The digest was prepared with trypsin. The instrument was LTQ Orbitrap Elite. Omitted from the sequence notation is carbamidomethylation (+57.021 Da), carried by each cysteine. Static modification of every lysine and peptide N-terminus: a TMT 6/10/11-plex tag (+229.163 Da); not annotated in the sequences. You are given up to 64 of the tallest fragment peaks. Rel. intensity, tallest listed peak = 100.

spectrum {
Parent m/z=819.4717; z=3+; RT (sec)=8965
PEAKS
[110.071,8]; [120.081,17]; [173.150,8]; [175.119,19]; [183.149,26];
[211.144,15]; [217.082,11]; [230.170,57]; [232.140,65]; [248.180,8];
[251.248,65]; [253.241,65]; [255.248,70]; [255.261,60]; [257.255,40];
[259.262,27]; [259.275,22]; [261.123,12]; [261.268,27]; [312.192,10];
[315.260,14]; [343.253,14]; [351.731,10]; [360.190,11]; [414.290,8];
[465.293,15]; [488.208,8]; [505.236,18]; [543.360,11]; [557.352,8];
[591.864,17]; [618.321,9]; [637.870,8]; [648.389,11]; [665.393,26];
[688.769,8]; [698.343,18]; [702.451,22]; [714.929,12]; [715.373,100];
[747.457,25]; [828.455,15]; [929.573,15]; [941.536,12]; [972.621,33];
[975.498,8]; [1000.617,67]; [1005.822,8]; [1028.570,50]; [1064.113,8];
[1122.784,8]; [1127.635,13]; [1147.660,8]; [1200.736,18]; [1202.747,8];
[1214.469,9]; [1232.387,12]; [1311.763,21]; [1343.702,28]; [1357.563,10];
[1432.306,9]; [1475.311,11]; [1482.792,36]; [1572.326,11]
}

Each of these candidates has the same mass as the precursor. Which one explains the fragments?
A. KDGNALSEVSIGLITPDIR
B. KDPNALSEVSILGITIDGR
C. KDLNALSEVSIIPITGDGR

Choice C (KDLNALSEVSIIPITGDGR). Ion types: b and y; matched: 3 for A, 4 for B and 19 for C.

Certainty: 90%
Peak identities:
mz,ion
175.119,y1
183.149,int(IP-CO)
211.144,int(IP)
217.082,int(SE)
230.170,intact tag
232.140,y2
312.192,int(PIT)
351.731,b2 2+
465.293,b4 2+
488.208,y5-NH3
505.236,y5
557.352,b6 2+
591.864,b7-H2O 2+
618.321,y6
665.393,b8 2+
698.343,y7-NH3
702.451,b2
714.929,b9 2+
715.373,y7
828.455,y8
929.573,b4
941.536,y9
972.621,a5
1000.617,b5
1028.570,y10
1127.635,y11
1200.736,b7
1311.763,b8-H2O
1343.702,y13